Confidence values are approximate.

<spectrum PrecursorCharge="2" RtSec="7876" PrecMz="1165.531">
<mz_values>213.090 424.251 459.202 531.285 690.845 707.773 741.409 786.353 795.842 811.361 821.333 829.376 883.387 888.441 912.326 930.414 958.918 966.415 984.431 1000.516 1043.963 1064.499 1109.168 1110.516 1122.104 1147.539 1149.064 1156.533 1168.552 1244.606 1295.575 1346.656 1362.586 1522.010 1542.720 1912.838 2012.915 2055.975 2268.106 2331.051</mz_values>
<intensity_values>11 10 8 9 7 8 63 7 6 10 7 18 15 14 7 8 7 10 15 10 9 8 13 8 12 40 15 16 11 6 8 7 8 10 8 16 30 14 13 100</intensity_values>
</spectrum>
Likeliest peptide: DIETFYNTSIEEM(+15.99)PLNVADL (0.90)
Bonds covered: 7 of 19 | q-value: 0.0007 | Protein: Eukaryotic initiation factor 4A-I (EIF4A1, P60842) | Position in protein: 386-405 | Protein's organism: Homo sapiens
Peak labels: 459.202 [b4], 531.285 [y5], 741.409 [y7], 883.387 [b7], 888.441 [y8], 966.415 [b8-H2O], 984.431 [b8], 1156.533 [parent-H2O^2], 1295.575 [b11-H2O], 1346.656 [y12], 2012.915 [b17]

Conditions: The sample was taken from Homo sapiens. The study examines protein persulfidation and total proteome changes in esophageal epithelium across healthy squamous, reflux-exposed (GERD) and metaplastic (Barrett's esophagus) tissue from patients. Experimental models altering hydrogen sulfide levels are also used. The sample: material: esophageal biopsy. The digest was prepared with trypsin. Mass spectrometer: timsTOF Pro 2.